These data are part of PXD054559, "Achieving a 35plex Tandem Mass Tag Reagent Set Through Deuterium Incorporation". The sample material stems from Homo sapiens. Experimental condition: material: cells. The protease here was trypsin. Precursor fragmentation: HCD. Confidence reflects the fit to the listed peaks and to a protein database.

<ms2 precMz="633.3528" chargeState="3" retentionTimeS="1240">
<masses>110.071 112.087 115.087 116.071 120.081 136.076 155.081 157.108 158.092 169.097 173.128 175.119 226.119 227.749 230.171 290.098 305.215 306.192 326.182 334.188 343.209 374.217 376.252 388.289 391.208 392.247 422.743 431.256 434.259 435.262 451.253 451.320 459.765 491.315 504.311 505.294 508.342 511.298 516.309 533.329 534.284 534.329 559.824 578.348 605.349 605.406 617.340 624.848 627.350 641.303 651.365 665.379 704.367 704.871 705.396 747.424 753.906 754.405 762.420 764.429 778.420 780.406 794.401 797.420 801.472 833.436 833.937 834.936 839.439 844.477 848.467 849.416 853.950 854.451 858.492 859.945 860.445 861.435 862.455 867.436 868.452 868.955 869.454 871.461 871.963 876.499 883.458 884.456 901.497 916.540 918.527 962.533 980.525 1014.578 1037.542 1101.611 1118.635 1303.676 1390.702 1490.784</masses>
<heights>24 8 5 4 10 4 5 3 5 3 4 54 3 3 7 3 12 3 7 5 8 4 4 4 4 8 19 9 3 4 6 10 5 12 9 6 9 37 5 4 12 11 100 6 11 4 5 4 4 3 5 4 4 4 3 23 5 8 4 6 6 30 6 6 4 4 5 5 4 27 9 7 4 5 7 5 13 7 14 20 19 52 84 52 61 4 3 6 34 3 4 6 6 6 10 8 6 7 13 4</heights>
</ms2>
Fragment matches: 559.824 (y11^2), 175.119 (y1), 511.298 (y5), 901.497 (y9-NH3), 780.406 (b5), 844.477 (y8-NH3), 747.424 (y7-NH3), 867.436 (b6), 422.743 (y8-NH3^2), 1390.702 (y14-NH3), 305.215 (cleaved tag), 491.315 (b2), 1037.542 (b8), 431.256 (y8^2), 392.247 (b1), 1101.611 (y11-NH3), 343.209 (y3), 112.087 (Imm-R-NH3), 754.405 (y15^2 iso1), 326.182 (y3-NH3), 1303.676 (y13-NH3), 1014.578 (y10-NH3), 1118.635 (y11), 778.420 (b13^2), 451.253 (y9-NH3^2), 980.525 (b7), 578.348 (b3), 459.765 (y9^2), 617.340 (y12^2), 854.451 (b15-NH3^2 iso1), 158.092 (y1-NH3), 753.906 (y15^2), 155.081 (int GP), 516.309 (y10^2), 704.871 (y14^2 iso1), 918.527 (y9), 665.379 (b4), 627.350 (precursor-H2O^3), 853.950 (b15-NH3^2), 374.217 (y7-NH3^2), 704.367 (y14^2), 839.439 (a6), 290.098 (int SSD), 169.097 (int PA), 157.108 (y1-H2O)
Peptide: [TMTpro]-SVSSDSLGPPRPAPAR
Probability: 0.99
Other possibilities: -
Mods: a TMTpro tag on the N-terminus | Molecular formula: C75[13C]7H137N23[15N]2O26 | Monoisotopic mass: 1897.0342 Da | Precursor mass error: +1.2 ppm | From protein: Calmodulin-regulated spectrin-associated protein 3 (CAMSAP3, Q9P1Y5) | Taxon: Homo sapiens | Order not shown by the fragments: P9-R11, P12-A13, P14-A15